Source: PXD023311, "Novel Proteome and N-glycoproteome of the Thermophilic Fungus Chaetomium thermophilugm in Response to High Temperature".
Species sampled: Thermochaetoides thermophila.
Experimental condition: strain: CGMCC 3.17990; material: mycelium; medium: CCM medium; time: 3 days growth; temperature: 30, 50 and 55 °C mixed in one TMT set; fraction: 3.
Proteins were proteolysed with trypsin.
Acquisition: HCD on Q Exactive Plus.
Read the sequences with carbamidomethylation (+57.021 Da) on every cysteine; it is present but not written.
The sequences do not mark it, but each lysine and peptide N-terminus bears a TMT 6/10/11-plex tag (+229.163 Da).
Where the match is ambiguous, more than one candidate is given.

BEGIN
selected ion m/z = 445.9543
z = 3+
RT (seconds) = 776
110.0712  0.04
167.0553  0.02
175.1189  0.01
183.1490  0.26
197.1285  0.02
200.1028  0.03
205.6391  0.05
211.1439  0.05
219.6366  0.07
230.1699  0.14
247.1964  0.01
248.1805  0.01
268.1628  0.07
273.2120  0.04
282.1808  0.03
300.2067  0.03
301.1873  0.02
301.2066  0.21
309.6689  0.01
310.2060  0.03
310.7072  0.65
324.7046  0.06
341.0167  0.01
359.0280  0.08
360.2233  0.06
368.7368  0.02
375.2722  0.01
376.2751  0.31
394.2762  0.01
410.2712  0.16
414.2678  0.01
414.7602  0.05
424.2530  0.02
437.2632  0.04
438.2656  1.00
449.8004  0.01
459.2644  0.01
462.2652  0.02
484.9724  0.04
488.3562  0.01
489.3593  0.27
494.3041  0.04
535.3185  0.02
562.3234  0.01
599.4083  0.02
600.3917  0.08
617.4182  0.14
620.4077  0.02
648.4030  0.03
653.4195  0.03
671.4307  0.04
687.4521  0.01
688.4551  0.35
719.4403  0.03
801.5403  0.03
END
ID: AHPIAQLK
Reliability: confident
Chemical formula: C56[13C]8H108N14[15N]2O14
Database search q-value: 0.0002
Protein: Homoserine dehydrogenase (CTHT_0043810, G0S8X8)
Location: 313-320
Taxon: Chaetomium thermophilum
Neutral mass: 1334.841 Da
Order not shown by the fragments: none
Ion assignments:
376.2751	y1 +K
489.3593	y2 +L
617.4182	y3 +Q
688.4551	y4 +A
801.5403	y5 +I
449.8004	y6^2 +P
301.2066	b1 +A
438.2656	b2 +H
219.6366	b2^2
535.3185	b3 +P
268.1628	b3^2
648.4030	b4 +I
324.7046	b4^2
719.4403	b5 +A
360.2233	b5^2
424.2530	b6^2 +Q
599.4083	y3-H2O
600.3917	y3-NH3
671.4307	y4-NH3
273.2120	a1
410.2712	a2
620.4077	a4
183.1490	int. PI-CO
200.1028	int. AQ
211.1439	int. PI
282.1808	int. PIA
110.0712	immonium H
230.1699	whole tag